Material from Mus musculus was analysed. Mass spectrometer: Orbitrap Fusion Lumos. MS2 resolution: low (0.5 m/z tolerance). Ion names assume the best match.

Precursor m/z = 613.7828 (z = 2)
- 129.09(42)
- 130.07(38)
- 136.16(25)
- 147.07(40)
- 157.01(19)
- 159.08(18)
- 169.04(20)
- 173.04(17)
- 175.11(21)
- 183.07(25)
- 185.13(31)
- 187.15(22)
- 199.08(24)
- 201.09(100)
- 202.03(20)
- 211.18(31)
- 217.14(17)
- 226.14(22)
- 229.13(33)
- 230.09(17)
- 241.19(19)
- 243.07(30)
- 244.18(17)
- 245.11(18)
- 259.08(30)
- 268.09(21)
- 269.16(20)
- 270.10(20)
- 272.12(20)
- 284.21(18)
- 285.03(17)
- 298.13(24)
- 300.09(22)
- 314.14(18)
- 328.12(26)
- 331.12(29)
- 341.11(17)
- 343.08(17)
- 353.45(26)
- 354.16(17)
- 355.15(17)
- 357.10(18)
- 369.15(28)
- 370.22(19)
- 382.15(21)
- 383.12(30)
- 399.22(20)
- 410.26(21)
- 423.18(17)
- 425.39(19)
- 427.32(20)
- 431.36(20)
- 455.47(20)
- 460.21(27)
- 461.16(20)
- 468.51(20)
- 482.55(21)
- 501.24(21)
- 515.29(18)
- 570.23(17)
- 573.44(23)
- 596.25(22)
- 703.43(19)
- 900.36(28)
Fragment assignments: y1 +K (147.07), y3 +AL (331.12), y4 +E (460.21), y5 +L (573.44), b2 +DL (229.13), y1-H2O (129.09), y3-NH3 (314.14), y8-H3PO4 (900.36), b2-H2O (211.18), b3-H3PO4 (298.13), a2 (201.09)
First choice: DLS[Phospho]EELEALK
Confidence in the match: very strong, 99%
Runners-up: none
Formula: C49H84N11O23P; Theoretical neutral mass: 1225.5479 Da; Error: +2.6 ppm; Matched intensity: 26%; Bonds covered: 5 of 9; Protein match: Myosin-10 (Myh10, Q61879); Protein's organism: Mus musculus; Precursor neutral mass: 1225.551 Da; Residues the ladder does not order: D1-L2, S3-E5, A8-L9